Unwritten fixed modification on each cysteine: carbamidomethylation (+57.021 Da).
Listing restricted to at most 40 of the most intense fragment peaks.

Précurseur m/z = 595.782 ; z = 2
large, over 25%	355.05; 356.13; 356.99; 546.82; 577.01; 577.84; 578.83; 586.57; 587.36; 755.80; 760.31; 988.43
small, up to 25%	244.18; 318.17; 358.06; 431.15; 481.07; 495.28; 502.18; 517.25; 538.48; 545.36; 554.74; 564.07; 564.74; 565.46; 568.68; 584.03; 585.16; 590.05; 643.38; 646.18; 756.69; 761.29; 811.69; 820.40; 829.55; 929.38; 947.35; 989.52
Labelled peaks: y2 = 244.18, b3 = 318.17, b4 = 431.15, y5 = 517.25, y10++ or b5 = 545.36, p-H2O++ = 586.57, y6 = 646.18, y7 = 760.31, y7 M+1 = 761.29, b9-H2O = 929.38, b9 = 947.35, y9 = 988.43, y9 M+1 = 989.52
Match: TTDLNEDGTPK - 0.99
Modified residues: none
Explained intensity: 31%
Bonds covered: 6 of 10
Protein's organism: Eubacterium limosum

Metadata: organism=Eubacterium limosum. The sample: strain: ATCC 8486; genome: CP019962.1; material: cells; treatment: gamma-butyrobetaine as growth substrate; dose: 50 mM; medium: defined anaerobic low salt medium. Protein digestion was performed with trypsin. Measured on Orbitrap Fusion. Fragment m/z values are accurate only to about 0.5.